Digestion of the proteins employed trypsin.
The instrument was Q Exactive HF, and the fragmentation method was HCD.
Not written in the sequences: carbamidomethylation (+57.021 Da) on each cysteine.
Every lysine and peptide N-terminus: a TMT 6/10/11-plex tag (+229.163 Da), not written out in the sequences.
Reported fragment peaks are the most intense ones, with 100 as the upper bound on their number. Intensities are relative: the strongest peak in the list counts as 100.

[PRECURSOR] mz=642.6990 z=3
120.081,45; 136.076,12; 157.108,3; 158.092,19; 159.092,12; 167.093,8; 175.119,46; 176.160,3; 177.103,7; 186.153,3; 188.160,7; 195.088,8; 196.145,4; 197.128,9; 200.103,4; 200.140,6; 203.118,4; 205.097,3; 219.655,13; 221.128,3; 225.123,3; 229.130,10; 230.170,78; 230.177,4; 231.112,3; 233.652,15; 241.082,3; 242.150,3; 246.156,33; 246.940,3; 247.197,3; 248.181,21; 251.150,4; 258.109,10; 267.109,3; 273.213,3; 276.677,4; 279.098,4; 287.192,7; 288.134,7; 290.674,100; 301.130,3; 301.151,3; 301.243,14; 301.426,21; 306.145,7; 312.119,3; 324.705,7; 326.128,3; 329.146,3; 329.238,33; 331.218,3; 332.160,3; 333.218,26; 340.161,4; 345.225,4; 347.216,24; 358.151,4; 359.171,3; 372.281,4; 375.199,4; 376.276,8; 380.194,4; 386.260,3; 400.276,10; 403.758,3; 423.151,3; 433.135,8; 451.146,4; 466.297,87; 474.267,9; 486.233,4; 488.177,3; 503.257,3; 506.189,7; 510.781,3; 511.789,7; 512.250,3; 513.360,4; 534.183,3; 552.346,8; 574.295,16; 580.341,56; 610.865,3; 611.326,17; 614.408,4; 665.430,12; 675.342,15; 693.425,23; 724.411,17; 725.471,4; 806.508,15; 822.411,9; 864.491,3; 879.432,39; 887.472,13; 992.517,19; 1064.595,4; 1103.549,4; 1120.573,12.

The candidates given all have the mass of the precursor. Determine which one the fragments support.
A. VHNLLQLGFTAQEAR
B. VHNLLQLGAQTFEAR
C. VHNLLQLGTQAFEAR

A - VHNLLQLGFTAQEAR. For the b and y ions, the match counts are 19 for A, 16 for B and 16 for C.

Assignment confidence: 0.99
Ion assignments:
mz,ion
175.119,y_1
246.156,y_2
375.199,y_3
503.257,y_4
574.295,y_5
675.342,y_6
822.411,y_7
879.432,y_8
992.517,y_9
1120.573,y_10
329.238,b_1
466.297,b_2
233.652,b_2 2+
580.341,b_3
290.674,b_3 2+
693.425,b_4
347.216,b_4 2+
806.508,b_5
403.758,b_5 2+
157.108,y_1-H2O
158.092,y_1-NH3
229.130,y_2-NH3
486.233,y_4-NH3
1103.549,y_10-NH3
301.243,a_1
552.346,a_3
665.430,a_4
177.103,internal GF-CO
200.103,internal AQ
205.097,internal GF
242.150,internal LQ
258.109,internal QE
288.134,internal GFT-H2O
301.151,internal TAQ
306.145,internal GFT
329.146,internal AQE
120.081,imm(F)
230.170,tag ion